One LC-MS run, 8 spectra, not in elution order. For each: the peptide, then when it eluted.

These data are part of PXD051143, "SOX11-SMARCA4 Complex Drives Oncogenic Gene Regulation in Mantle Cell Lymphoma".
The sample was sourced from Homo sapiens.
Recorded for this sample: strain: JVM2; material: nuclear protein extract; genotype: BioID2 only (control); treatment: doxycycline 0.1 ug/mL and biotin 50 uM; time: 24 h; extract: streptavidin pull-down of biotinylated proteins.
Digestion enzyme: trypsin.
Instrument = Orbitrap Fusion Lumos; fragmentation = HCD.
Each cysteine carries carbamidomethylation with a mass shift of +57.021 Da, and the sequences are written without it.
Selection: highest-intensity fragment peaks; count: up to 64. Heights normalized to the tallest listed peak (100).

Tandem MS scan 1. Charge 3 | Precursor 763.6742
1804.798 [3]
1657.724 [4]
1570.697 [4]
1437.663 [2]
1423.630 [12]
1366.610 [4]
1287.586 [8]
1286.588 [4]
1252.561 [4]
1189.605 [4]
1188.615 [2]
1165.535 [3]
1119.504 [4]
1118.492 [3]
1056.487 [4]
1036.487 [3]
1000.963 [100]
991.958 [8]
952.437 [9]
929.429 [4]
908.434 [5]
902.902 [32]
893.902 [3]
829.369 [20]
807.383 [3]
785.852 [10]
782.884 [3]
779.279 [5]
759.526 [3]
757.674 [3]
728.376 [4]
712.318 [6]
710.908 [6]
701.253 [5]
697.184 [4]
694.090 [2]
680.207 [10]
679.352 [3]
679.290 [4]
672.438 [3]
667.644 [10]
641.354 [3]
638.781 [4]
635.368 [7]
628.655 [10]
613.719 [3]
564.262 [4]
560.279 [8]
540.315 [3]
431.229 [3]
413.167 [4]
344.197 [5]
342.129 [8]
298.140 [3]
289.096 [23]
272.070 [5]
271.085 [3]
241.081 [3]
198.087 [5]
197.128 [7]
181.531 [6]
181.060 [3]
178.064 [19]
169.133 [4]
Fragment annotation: y5 = 564.262, y6 +D = 679.290, y7 +K = 807.383, y8 +T = 908.434, y9 +Q = 1036.487, y10 +E = 1165.535, y11 +S = 1252.561, y12 +N = 1366.610, y13 +G = 1423.630, y13^2 = 712.318, y14 +F = 1570.697, y14^2 = 785.852, y15 +S = 1657.724, y15^2 = 829.369, y16 +F = 1804.798, y16^2 = 902.902, y17^2 +V = 952.437, y18^2 +P = 1000.963, y18^3 = 667.644, b2 +CQ = 289.096, y16-H2O^2 = 893.902, y18-H2O^2 = 991.958, y19-NH3^2 = 1056.487, b2-H2O = 271.085, b2-NH3 = 272.070, precursor-H2O^3 = 757.674, int PV-CO = 169.133, int PV = 197.128, int PVF = 344.197, int PVFS = 431.229
Candidate sequences:
#1 CQPVFSFGNSEQTKDENSSK (99%)
RT (min): 31.9

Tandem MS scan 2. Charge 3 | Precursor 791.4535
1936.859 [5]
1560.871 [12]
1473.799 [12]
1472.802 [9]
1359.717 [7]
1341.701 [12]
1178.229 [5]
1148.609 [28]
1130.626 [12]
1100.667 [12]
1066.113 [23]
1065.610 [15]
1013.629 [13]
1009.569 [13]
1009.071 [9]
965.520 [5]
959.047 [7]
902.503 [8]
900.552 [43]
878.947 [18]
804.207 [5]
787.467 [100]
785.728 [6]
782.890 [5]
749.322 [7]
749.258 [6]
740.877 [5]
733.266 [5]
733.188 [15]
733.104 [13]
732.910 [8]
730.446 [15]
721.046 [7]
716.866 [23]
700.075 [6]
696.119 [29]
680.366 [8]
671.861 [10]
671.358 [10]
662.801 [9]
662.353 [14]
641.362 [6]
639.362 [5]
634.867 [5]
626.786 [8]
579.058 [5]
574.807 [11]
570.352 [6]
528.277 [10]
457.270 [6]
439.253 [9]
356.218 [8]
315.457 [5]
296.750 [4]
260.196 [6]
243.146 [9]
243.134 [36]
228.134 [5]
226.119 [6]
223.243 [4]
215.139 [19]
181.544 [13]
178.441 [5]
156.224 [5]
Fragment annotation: y2 +IK = 260.196, y7 = 730.446, y8 +G = 787.467, y9 +I = 900.552, y10 +L = 1013.629, y11 +S = 1100.667, y15 = 1560.871, y19^2 = 1009.071, y20^2 +L = 1065.610, b2 +IE = 243.134, b3 +L = 356.218, b4 +T = 457.270, b5 +L = 570.352, b12 = 1359.717, b12^2 = 680.366, b13 +L = 1472.802, b4-H2O = 439.253, b12-H2O = 1341.701, b12-H2O^2 = 671.358, a2 = 215.139, int LN = 228.134, int NK = 243.146, b12-H2O^2 iso1 = 671.861, y19^2 iso1 = 1009.569, y20^2 iso1 = 1066.113, b13 iso1 = 1473.799
Candidate sequences:
#1 IELTLNKPDFTSLIGSQAALIK (99%)
RT (min): 78.0

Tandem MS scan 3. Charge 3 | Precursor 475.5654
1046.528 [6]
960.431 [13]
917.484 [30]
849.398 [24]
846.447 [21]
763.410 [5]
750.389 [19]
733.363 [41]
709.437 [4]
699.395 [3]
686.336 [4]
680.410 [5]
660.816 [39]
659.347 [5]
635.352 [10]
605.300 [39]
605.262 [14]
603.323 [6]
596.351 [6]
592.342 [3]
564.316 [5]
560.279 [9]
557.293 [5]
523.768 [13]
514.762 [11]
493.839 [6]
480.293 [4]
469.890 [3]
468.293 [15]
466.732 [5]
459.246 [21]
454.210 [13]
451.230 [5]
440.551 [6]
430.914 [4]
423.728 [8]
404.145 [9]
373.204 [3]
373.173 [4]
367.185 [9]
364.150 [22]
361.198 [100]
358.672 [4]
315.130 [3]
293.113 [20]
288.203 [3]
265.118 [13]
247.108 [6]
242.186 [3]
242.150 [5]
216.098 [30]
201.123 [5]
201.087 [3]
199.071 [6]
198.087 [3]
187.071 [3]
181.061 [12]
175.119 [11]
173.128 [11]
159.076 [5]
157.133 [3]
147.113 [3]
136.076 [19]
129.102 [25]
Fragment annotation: y1 +R = 175.119, y2 +W = 361.198, y4 +ED = 605.262, y5 +K = 733.363, y5^2 = 367.185, y6 +L = 846.447, y6^2 = 423.728, y7 +A = 917.484, y7^2 = 459.246, y8 +E = 1046.528, y8^2 = 523.768, y9^2 +Y = 605.300, b2 +SQ = 216.098, y5-NH3^2 = 358.672, y8-H2O^2 = 514.762, y10-NH3^2 = 660.816, b2-H2O = 198.087, b2-NH3 = 199.071, precursor-NH3^3 = 469.890, int EA = 201.087, int LK = 242.186, int YE-CO = 265.118, int YE = 293.113, int YEA = 364.150, int KED = 373.173, imm(Y) = 136.076
Candidate sequences:
#1 SQYEALKEDWR (99%)
RT (min): 30.4

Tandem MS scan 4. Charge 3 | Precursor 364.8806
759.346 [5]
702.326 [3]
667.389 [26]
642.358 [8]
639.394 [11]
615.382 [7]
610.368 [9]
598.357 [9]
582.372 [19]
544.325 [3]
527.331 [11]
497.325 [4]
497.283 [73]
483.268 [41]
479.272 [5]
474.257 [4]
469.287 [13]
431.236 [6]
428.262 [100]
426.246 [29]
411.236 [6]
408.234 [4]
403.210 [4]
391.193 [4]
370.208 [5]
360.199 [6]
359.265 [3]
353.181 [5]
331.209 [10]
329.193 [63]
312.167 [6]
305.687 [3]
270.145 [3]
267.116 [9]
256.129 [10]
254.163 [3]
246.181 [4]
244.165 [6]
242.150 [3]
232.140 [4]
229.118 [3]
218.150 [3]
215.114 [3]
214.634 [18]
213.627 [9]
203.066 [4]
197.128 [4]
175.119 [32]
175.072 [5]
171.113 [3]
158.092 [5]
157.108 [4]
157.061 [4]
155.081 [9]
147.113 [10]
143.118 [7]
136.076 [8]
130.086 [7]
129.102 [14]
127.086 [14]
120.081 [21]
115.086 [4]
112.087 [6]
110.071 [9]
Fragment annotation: y1 +R = 175.119, y2 +G = 232.140, y3 +P = 329.193, y4 +P = 426.246, y4^2 = 213.627, y5 +G = 483.268, b2 +RP = 254.163, b5 +VSG = 497.283, b6 +L = 610.368, b6^2 = 305.687, b7 +G = 667.389, y1-H2O = 157.108, y1-NH3 = 158.092, y2-NH3 = 215.114, y3-NH3 = 312.167, y4-H2O = 408.234, y9-H2O^2 = 411.236, b5-H2O = 479.272, a5 = 469.287, a6 = 582.372, a7 = 639.394, int GP-CO = 127.086, int GL-CO = 143.118, int GP = 155.081, int GL = 171.113, int PV = 197.128, imm(R-NH3) = 112.087
Candidate sequences:
#1 RPVSGLGPPGR (99%)
RT (min): 12.1

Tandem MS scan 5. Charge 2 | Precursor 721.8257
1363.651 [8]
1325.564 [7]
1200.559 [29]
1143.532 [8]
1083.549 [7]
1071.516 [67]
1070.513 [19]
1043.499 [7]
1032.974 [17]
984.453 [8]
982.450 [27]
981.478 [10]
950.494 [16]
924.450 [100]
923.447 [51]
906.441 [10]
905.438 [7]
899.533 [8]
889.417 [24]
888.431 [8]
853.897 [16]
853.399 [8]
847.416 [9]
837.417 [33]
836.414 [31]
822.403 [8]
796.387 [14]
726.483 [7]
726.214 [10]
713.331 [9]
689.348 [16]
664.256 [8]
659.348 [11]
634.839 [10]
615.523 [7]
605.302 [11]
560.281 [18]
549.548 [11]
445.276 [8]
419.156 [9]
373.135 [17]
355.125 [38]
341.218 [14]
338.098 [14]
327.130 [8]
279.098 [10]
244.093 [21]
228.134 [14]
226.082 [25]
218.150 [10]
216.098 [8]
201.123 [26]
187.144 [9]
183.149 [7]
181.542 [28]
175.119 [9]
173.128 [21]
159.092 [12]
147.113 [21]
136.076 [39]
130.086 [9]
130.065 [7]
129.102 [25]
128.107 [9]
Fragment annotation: y1 +K = 147.113, y4 +NAI = 445.276, y6 +ED = 689.348, y7 +F = 836.414, y8 +S = 923.447, y9 +F = 1070.513, b2 +EN = 244.093, b3 +E = 373.135, y1-H2O = 129.102, y1-NH3 = 130.086, y8-H2O = 905.438, b2-H2O = 226.082, b3-H2O = 355.125, a2 = 216.098, y7 iso1 = 837.417
Candidate sequences:
#1 ENEFSFEDNAIK (98%)
RT (min): 44.0

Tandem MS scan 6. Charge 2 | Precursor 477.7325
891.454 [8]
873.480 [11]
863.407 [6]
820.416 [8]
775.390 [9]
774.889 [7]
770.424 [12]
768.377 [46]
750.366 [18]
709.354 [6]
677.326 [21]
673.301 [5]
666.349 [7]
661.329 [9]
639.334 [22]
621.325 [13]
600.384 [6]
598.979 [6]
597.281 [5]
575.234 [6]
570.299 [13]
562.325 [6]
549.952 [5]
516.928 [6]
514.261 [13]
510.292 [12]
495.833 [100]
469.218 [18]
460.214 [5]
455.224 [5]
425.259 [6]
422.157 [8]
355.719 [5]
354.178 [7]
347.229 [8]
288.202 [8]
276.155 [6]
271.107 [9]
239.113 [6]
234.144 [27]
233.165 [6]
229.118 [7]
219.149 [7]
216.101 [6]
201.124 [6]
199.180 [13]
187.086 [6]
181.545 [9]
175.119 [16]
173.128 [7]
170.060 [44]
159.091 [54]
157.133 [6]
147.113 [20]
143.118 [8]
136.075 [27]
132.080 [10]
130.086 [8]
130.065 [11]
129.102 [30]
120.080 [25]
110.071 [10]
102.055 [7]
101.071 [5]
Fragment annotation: y1 +K = 147.113, y2 +S = 234.144, y3 +I = 347.229, y4 +Y = 510.292, y5 +E = 639.334, y6 +E = 768.377, y1-H2O = 129.102, y1-NH3 = 130.086, y5-H2O = 621.325, y6-H2O = 750.366, precursor-NH3^2 = 469.218, int EEY = 422.157, imm(E) = 102.055, imm(Y) = 136.075, imm(W) = 159.091
Candidate sequences:
#1 WEEYISK (99%)
RT (min): 27.4

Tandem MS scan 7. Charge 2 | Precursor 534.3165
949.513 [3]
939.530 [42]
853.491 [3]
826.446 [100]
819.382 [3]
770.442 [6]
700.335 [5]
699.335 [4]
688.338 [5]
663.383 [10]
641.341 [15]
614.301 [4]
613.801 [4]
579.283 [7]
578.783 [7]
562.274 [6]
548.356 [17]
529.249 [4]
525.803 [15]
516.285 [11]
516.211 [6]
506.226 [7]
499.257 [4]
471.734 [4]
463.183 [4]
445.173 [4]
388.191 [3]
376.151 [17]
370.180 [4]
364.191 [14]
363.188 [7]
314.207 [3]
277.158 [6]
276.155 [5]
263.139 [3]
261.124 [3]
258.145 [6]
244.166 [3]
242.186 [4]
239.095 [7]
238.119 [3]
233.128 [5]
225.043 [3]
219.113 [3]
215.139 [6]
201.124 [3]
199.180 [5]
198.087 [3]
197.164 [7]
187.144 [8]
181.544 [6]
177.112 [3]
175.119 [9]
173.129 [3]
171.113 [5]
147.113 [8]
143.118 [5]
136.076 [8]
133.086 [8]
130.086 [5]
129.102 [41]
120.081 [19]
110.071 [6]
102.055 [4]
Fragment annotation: y1 +R = 175.119, y4 +FLI = 548.356, y5 +D = 663.383, y6 +Y = 826.446, y7 +I = 939.530, b2 +KI = 242.186, precursor-NH3^2 = 525.803, imm(F) = 120.081, imm(Y) = 136.076
Candidate sequences:
#1 KIYDFLIR (99%)
RT (min): 47.5

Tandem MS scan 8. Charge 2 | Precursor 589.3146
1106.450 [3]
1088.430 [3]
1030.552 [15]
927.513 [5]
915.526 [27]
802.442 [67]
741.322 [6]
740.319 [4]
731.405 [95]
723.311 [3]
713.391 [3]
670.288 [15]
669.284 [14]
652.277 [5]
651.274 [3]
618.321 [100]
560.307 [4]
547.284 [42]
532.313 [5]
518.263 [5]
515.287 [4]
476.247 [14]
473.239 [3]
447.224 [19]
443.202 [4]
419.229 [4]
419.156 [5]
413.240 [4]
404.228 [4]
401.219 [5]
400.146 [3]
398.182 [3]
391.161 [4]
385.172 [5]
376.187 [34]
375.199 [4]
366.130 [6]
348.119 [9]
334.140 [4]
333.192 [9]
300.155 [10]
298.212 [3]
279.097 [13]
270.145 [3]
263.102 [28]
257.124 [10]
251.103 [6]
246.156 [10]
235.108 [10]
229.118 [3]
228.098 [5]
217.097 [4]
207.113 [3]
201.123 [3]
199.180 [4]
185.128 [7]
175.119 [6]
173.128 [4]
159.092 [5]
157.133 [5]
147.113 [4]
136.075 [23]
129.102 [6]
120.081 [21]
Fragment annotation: y1 +R = 175.119, y2 +A = 246.156, y3 +E = 375.199, y4 +T = 476.247, y5 +A = 547.284, y6 +A = 618.321, y7 +L = 731.405, y8 +A = 802.442, y9 +L = 915.526, y10 +D = 1030.552, b2 +FD = 263.102, b3 +L = 376.187, b4 +A = 447.224, b5 +L = 560.307, y7-H2O = 713.391, a2 = 235.108, a4 = 419.229, a5 = 532.313, int LA-CO = 157.133, int LA = 185.128, int DL-CO = 201.123, int DL = 229.118, int LAL = 298.212, int DLA = 300.155, int DLAL = 413.240, imm(F) = 120.081
Candidate sequences:
#1 FDLALAATEAR (99%)
RT (min): 50.1